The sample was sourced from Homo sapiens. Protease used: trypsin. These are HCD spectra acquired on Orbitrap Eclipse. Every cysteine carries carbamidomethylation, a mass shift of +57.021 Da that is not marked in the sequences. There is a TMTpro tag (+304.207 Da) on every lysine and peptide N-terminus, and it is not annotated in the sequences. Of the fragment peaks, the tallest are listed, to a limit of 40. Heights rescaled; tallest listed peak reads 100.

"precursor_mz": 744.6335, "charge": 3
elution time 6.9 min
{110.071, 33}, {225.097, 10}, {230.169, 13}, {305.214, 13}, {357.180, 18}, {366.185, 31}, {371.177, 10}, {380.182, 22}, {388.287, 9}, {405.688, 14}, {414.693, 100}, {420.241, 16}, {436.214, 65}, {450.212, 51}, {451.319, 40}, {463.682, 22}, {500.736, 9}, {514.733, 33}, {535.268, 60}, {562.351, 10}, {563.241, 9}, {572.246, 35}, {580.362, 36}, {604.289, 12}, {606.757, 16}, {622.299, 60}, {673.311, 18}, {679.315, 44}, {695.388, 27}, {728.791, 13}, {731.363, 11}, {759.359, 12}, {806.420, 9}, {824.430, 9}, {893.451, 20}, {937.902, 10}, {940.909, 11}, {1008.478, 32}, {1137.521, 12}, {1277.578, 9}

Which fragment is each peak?
H immonium	110.071
SH internal	225.097
intact tag	305.214
b_4-H2O^2+	371.177
b_4^2+	380.182
b_5-H3PO4^2+	414.693
b_1	420.241
b_6-H3PO4^2+	450.212
y_1	451.319
b_5^2+	463.682
b_7-H3PO4^2+	514.733
b_2	535.268
y_2-H2O	562.351
b_8-H3PO4^2+	572.246
y_2	580.362
b_3-H2O	604.289
b_3	622.299
y_3	695.388
a_4	731.363
b_4	759.359
y_4-H2O	806.420
y_4	824.430
y_5-H3PO4	893.451
y_6-H3PO4	1008.478
y_7-H3PO4	1137.521

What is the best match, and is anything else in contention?
1. DDSHS(ph)AEDS(ph)EDEK	0.99